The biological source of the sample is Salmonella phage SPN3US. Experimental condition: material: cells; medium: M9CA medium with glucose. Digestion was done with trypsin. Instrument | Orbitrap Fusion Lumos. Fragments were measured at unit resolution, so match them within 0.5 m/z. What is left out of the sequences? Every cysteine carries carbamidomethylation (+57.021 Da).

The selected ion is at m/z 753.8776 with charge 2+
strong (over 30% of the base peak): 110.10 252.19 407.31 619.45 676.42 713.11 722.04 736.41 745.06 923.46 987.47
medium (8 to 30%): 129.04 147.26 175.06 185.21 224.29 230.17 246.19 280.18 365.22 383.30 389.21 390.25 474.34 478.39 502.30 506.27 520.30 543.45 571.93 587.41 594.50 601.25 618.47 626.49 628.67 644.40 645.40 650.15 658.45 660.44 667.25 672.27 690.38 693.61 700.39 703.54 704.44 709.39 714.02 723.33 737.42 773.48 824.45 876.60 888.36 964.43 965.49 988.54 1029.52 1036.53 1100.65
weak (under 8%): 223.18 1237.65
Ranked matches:
#1 [+42.0106]-LNHLVDDKM[+15.9949]HAR: moderate, 80%
Observed mass: 1505.741 Da
Peaks accounted for:
mz,ion
110.10,imm(H)
175.06,y1
246.19,y2
252.19,b2-H2O
365.22,y3-H2O
383.30,y3
389.21,b3-H2O
407.31,b3
502.30,b4-H2O
520.30,b4
601.25,b5-H2O
619.45,b5
658.45,y5
676.42,y11++
745.06,prec-H2O++
773.48,y6
888.36,y7
987.47,y8
988.54,y8 M+1
1100.65,y9
1237.65,y10